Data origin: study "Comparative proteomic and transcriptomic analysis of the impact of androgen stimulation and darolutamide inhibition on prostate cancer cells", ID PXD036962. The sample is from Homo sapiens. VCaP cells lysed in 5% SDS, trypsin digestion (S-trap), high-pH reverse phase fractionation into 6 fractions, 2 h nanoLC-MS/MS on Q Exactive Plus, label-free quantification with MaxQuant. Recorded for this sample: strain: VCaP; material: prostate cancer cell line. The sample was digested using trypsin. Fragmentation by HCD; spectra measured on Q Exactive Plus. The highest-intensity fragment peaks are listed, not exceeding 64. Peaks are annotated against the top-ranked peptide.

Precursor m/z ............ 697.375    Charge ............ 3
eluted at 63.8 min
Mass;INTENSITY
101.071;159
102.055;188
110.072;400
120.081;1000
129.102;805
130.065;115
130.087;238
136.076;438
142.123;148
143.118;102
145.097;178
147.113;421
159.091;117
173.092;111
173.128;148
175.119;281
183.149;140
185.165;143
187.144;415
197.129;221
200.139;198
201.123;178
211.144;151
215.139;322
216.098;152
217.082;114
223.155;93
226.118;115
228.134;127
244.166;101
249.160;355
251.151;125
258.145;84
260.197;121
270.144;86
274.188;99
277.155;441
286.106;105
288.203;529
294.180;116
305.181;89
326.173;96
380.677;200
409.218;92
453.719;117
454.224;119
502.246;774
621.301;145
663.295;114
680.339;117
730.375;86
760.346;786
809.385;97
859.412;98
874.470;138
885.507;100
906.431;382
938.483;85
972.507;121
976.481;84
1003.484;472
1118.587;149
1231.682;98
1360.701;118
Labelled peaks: 120.08 -> imm. F | 129.10 -> y1-18 | 147.11 -> y1 | 187.14 -> a2 | 110.07 -> imm. H | 215.14 -> b2 | 130.09 -> y1-17 | 197.13 -> b2-18 | 102.06 -> imm. E | 1118.59 -> y9 | 260.20 -> y2 | 972.51 -> b9 | 1360.70 -> y11 | 1231.68 -> y10 | 326.17 -> b3-18 | 938.48 -> y16^2+
Top hit: ITESSLVEITEHKDFTLK 0.90
Elemental formula: C93H152N22O32 | Bond coverage: 6 of 17 | Species: Homo sapiens | Observed mass: 2089.103 Da